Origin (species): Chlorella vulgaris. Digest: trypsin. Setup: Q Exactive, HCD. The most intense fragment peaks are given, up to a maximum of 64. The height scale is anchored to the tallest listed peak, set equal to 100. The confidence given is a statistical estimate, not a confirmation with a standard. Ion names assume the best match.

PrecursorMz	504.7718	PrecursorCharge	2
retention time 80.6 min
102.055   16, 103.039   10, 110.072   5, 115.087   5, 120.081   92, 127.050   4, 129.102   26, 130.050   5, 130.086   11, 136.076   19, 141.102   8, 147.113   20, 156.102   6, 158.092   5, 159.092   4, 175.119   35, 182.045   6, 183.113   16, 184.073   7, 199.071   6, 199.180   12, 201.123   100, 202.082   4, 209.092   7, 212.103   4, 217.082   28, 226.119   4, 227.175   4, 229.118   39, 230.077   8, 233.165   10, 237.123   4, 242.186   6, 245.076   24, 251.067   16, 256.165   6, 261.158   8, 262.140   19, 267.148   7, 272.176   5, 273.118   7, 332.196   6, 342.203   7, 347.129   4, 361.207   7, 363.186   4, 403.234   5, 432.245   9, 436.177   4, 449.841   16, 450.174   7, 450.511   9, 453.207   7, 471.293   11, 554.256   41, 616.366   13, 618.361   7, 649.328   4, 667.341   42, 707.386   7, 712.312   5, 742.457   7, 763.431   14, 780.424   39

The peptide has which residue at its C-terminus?
Arginine, R.

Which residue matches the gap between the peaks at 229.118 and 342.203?
The match is leucine or isoleucine (L/I): gap 113.085, residue mass 113.084.

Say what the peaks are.
175.119 -> y1 +R; 453.207 -> y3 +YD; 554.256 -> y4 +T; 667.341 -> y5 +L; 780.424 -> y6 +L; 229.118 -> b2 +DI; 342.203 -> b3 +L; 158.092 -> y1-NH3; 273.118 -> y2-NH3; 436.177 -> y3-NH3; 649.328 -> y5-H2O; 201.123 -> a2; 136.076 -> Y immonium

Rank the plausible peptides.
DILLTYDR, 99%

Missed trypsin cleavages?
None.

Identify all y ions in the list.
y1, y3, y4, y5 and y6.

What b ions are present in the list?
b2 and b3.